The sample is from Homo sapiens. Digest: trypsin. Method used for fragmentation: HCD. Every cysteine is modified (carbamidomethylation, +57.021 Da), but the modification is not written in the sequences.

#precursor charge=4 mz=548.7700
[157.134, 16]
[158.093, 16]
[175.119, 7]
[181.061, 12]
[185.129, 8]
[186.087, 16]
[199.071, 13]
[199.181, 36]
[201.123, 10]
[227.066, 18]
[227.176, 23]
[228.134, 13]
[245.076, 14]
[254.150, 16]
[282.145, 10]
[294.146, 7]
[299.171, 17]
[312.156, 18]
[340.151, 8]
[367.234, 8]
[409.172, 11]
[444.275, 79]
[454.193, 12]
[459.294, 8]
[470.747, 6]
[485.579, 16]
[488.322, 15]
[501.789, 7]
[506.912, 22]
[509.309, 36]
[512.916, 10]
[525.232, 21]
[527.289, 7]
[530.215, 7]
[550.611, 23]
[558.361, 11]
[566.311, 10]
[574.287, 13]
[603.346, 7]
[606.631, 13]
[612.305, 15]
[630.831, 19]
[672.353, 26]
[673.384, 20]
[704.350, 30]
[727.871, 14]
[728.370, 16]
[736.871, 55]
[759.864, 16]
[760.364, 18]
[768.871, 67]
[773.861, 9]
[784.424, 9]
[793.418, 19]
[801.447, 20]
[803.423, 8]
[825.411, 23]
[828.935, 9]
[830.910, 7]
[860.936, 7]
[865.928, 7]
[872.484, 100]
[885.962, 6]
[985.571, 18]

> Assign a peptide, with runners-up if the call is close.
EDINAIEM(ox)EEDKRDLISR [99%]

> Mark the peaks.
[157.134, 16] ?
[158.093, 16] y1-NH3+
[175.119, 7] y1+
[181.061, 12] ?
[185.129, 8] ?
[186.087, 16] ?
[199.071, 13] ?
[199.181, 36] ?
[201.123, 10] ?
[227.066, 18] b2-H2O+
[227.176, 23] ?
[228.134, 13] ?
[245.076, 14] b2+
[254.150, 16] ?
[282.145, 10] ?
[294.146, 7] ?
[299.171, 17] internal INA
[312.156, 18] ?
[340.151, 8] b3-H2O+
[367.234, 8] ?
[409.172, 11] ?
[444.275, 79] y7++
[454.193, 12] b4-H2O+
[459.294, 8] ?
[470.747, 6] ?
[485.579, 16] ?
[488.322, 15] y4+
[501.789, 7] y8++
[506.912, 22] ?
[509.309, 36] ?
[512.916, 10] y12+++
[525.232, 21] b5-H2O+
[527.289, 7] ?
[530.215, 7] ?
[550.611, 23] y13+++
[558.361, 11] ?
[566.311, 10] y9++
[574.287, 13] y14+++
[603.346, 7] y5+
[606.631, 13] ?
[612.305, 15] y15+++
[630.831, 19] y10++
[672.353, 26] y11-CH4SO++
[673.384, 20] ?
[704.350, 30] y11++
[727.871, 14] ?
[728.370, 16] ?
[736.871, 55] y12-CH4SO++
[759.864, 16] y12-H2O++
[760.364, 18] y12-NH3++
[768.871, 67] y12++
[773.861, 9] ?
[784.424, 9] ?
[793.418, 19] y13-CH4SO++
[801.447, 20] ?
[803.423, 8] ?
[825.411, 23] y13++
[828.935, 9] y14-CH4SO++
[830.910, 7] ?
[860.936, 7] y14++
[865.928, 7] ?
[872.484, 100] ?
[885.962, 6] ?
[985.571, 18] ?

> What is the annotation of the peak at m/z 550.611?
m/z 550.611, ion y13+++, the last 13 residues (IEMEEDKRDLISR), charge 3+.

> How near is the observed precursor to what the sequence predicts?
Since the calculated m/z is 548.7679, the error works out to +3.7 ppm.